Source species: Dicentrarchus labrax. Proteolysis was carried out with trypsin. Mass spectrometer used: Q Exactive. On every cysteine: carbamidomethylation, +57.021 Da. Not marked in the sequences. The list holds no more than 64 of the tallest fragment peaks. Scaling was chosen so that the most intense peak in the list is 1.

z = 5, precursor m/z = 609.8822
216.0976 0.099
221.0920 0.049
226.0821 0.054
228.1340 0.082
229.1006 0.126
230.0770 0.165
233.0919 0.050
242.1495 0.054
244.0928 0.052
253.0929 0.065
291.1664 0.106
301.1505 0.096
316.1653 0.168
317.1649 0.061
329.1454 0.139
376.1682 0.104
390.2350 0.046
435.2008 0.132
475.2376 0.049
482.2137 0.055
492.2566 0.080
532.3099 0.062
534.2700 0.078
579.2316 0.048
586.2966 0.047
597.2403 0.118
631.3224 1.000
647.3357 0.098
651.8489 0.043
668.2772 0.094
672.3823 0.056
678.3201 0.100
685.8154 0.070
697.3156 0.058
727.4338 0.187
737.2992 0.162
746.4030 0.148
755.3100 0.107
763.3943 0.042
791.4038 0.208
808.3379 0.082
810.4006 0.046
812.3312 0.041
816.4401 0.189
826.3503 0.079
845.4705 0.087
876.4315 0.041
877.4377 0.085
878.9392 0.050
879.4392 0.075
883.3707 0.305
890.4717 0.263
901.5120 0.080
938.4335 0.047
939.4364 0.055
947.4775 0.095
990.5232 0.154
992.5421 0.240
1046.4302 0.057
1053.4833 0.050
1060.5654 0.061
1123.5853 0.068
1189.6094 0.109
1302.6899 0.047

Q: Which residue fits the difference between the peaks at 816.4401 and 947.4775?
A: Peak-to-peak difference 131.0374; matches methionine (M), residue mass 131.0405.

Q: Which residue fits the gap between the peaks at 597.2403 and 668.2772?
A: The spacing comes out at 71.0369. That corresponds to alanine (A), residue mass 71.0371.

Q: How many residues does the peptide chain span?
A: The peptide is 27 residues long.

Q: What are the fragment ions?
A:
435.2008  y3
534.2700  y4
631.3224  y5
316.1653  y5 2+
816.4401  y7
947.4775  y8
1060.5654  y9
1189.6094  y10
1302.6899  y11
651.8489  y11 2+
878.9392  y15 2+
586.2966  y15 3+
482.2137  b4
597.2403  b5
668.2772  b6
755.3100  b7
826.3503  b8
883.3707  b9
1046.4302  b10
579.2316  b5-H2O
737.2992  b7-H2O
808.3379  b8-H2O
317.1649  a3
216.0976  SAG internal
221.0920  GY internal
226.0821  NE-H2O internal
244.0928  NE internal
253.0929  HD internal
879.4392  y15 2+ 13C

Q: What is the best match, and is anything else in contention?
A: ASWHDASAGYNETDTHLEIMGKPVMER
Estimated confidence: confident

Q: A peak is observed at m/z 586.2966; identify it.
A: Peak m/z 586.2966 -> y15 3+: the last 15 residues (TDTHLEIMGKPVMER), charge 3+.

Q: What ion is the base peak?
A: m/z 631.3224 represents y5, namely the last 5 residues (PVMER), charge 1+.